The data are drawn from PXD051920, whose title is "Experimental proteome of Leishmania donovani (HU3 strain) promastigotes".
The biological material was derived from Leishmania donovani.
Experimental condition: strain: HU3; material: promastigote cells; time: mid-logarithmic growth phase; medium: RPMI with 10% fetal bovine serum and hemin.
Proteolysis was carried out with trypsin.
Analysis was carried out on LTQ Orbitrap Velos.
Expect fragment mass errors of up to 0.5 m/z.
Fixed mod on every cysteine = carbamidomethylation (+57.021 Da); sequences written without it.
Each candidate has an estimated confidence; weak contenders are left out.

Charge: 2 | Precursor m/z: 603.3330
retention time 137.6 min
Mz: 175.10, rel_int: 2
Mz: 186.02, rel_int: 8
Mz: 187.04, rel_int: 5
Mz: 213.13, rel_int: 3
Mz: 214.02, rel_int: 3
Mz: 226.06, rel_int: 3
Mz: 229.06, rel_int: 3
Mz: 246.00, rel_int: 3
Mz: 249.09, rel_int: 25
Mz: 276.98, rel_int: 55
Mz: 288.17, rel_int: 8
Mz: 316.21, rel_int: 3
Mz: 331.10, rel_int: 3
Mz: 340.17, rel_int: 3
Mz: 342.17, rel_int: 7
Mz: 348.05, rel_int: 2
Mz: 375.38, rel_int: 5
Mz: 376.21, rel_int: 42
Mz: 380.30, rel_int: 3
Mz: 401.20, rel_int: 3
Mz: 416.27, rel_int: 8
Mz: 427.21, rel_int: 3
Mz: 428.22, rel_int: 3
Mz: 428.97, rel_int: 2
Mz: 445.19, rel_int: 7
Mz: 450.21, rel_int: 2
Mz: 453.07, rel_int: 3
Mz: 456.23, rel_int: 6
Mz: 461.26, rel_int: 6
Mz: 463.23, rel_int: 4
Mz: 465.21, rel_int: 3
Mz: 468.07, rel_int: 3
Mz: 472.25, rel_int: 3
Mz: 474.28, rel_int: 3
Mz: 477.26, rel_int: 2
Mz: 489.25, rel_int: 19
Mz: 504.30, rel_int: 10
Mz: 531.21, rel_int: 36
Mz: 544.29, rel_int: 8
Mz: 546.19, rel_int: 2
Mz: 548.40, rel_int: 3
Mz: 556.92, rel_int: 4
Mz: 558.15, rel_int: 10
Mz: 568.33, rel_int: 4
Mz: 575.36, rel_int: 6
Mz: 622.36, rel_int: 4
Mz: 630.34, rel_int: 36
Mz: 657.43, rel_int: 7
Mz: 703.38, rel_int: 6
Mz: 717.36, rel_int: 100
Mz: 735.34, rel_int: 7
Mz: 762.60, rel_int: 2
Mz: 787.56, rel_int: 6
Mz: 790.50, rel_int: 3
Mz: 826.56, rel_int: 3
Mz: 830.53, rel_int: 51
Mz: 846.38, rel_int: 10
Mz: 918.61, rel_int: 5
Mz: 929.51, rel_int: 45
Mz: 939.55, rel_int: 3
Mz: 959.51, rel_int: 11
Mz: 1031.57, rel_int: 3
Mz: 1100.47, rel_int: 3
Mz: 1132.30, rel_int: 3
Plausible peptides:
1. FEVLSVDQLR | 0.99
Molecular formula: C54H88N14O17
Calculated monoisotopic mass: 1204.6452 Da
Share of listed intensity explained: 70%
Cleavages seen: 8 of 9
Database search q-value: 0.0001
Annotated peaks:
Mz: 175.10, rel_int: 2, id: y1
Mz: 186.02, rel_int: 8, id: ?
Mz: 187.04, rel_int: 5, id: ?
Mz: 213.13, rel_int: 3, id: ?
Mz: 214.02, rel_int: 3, id: ?
Mz: 226.06, rel_int: 3, id: ?
Mz: 229.06, rel_int: 3, id: ?
Mz: 246.00, rel_int: 3, id: ?
Mz: 249.09, rel_int: 25, id: a2
Mz: 276.98, rel_int: 55, id: b2
Mz: 288.17, rel_int: 8, id: y2
Mz: 316.21, rel_int: 3, id: ?
Mz: 331.10, rel_int: 3, id: ?
Mz: 340.17, rel_int: 3, id: ?
Mz: 342.17, rel_int: 7, id: ?
Mz: 348.05, rel_int: 2, id: ?
Mz: 375.38, rel_int: 5, id: ?
Mz: 376.21, rel_int: 42, id: b3
Mz: 380.30, rel_int: 3, id: ?
Mz: 401.20, rel_int: 3, id: ?
Mz: 416.27, rel_int: 8, id: y3
Mz: 427.21, rel_int: 3, id: ?
Mz: 428.22, rel_int: 3, id: ?
Mz: 428.97, rel_int: 2, id: ?
Mz: 445.19, rel_int: 7, id: ?
Mz: 450.21, rel_int: 2, id: ?
Mz: 453.07, rel_int: 3, id: ?
Mz: 456.23, rel_int: 6, id: ?
Mz: 461.26, rel_int: 6, id: a4
Mz: 463.23, rel_int: 4, id: ?
Mz: 465.21, rel_int: 3, id: y8++
Mz: 468.07, rel_int: 3, id: ?
Mz: 472.25, rel_int: 3, id: ?
Mz: 474.28, rel_int: 3, id: ?
Mz: 477.26, rel_int: 2, id: ?
Mz: 489.25, rel_int: 19, id: b4
Mz: 504.30, rel_int: 10, id: ?
Mz: 531.21, rel_int: 36, id: y4
Mz: 544.29, rel_int: 8, id: ?
Mz: 546.19, rel_int: 2, id: ?
Mz: 548.40, rel_int: 3, id: ?
Mz: 556.92, rel_int: 4, id: ?
Mz: 558.15, rel_int: 10, id: b5-H2O
Mz: 568.33, rel_int: 4, id: ?
Mz: 575.36, rel_int: 6, id: ?
Mz: 622.36, rel_int: 4, id: ?
Mz: 630.34, rel_int: 36, id: y5
Mz: 657.43, rel_int: 7, id: b6-H2O
Mz: 703.38, rel_int: 6, id: ?
Mz: 717.36, rel_int: 100, id: y6
Mz: 735.34, rel_int: 7, id: ?
Mz: 762.60, rel_int: 2, id: ?
Mz: 787.56, rel_int: 6, id: ?
Mz: 790.50, rel_int: 3, id: b7
Mz: 826.56, rel_int: 3, id: ?
Mz: 830.53, rel_int: 51, id: y7
Mz: 846.38, rel_int: 10, id: ?
Mz: 918.61, rel_int: 5, id: ?
Mz: 929.51, rel_int: 45, id: y8
Mz: 939.55, rel_int: 3, id: ?
Mz: 959.51, rel_int: 11, id: ?
Mz: 1031.57, rel_int: 3, id: b9
Mz: 1100.47, rel_int: 3, id: ?
Mz: 1132.30, rel_int: 3, id: ?